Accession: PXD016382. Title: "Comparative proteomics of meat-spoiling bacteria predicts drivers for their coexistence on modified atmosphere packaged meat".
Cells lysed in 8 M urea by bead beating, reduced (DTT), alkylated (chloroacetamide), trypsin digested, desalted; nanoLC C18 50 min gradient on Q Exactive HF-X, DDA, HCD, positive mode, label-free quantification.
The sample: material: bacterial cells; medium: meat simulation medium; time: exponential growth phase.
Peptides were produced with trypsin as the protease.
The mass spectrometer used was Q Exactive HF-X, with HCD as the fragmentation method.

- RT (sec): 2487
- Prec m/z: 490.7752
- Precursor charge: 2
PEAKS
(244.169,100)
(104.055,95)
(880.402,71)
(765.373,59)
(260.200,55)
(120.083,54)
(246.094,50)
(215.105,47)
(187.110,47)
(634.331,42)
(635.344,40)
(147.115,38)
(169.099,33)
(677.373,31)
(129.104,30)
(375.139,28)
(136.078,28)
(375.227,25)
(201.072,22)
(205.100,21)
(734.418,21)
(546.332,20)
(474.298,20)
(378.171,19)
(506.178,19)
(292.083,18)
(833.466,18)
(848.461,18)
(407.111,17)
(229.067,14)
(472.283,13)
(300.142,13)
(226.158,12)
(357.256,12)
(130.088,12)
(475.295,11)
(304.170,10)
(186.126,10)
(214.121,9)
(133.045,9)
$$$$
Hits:
1. FGVMASQLK (90%)
PTMs: none | Molecular formula: C44H73N11O12S | Error: +20.1 ppm | Intensity explained: 33% | Precursor neutral mass: 979.536 Da | Order not fixed by the main ion series: S6-Q7
What each peak is:
M immonium 104.055
F immonium 120.083
y1-18 129.104
y1-17 130.088
y1 147.115
b2 205.100
y2 260.200
b3 304.170
y4 475.295
y5 546.332
y6 677.373
y8 833.466
Further peaks fit a co-eluting peptide: VDMC[+57.0215]VDLK (2+, m/z 490.24): b2 215.105, y3 375.227, y4 474.298, b4 506.178, y5 634.331, y6 765.373, y7 880.402